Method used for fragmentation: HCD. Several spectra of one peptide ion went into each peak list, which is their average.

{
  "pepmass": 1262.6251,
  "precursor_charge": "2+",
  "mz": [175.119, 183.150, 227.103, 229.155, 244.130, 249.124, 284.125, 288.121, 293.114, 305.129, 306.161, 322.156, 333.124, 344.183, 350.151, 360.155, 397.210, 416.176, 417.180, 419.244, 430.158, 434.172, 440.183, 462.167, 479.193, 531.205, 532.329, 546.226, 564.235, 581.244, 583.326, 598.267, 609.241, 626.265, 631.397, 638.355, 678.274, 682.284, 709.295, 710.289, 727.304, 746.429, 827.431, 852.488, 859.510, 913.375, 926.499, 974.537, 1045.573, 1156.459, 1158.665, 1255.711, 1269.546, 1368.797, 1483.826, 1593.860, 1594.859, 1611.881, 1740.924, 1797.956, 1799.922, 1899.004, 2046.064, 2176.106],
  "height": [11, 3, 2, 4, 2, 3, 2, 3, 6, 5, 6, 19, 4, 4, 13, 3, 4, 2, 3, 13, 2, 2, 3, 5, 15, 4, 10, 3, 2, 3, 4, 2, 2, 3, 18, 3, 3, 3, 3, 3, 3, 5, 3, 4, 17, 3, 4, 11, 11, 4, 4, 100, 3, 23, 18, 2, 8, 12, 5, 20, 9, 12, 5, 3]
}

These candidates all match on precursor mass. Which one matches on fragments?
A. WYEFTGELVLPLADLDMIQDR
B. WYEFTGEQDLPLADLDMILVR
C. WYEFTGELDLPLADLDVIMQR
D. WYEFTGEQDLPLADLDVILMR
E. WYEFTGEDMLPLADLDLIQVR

Candidate D, WYEFTGEQDLPLADLDVILMR. Compare the matched b and y ions: 11 for A, 22 for B, 11 for C, 25 for D and 11 for E.

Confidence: almost certain, 99%
Matched peaks: y1 (175.119), int(FT) (249.124), int(TGE) (288.121), int(YE) (293.114), y2 (306.161), a2 (322.156), b2 (350.151), int(PLAD) (397.210), int(TGEQ) (416.176), y3 (419.244), int(GEQD) (430.158), int(YEF) (440.183), b3 (479.193), y4 (532.329), a4 (598.267), b4 (626.265), y5 (631.397), b5-H2O (709.295), b5-H2O 13C (710.289), b5 (727.304), y6 (746.429), y7 (859.510), b7 (913.375), y8 (974.537), y9 (1045.573), b9 (1156.459), y10 (1158.665), y11 (1255.711), b10 (1269.546), y12 (1368.797), y13 (1483.826), y14-H2O (1593.860), y14-NH3 (1594.859), y14 (1611.881), y15 (1740.924), y16 (1797.956), y17 (1899.004), y18 (2046.064)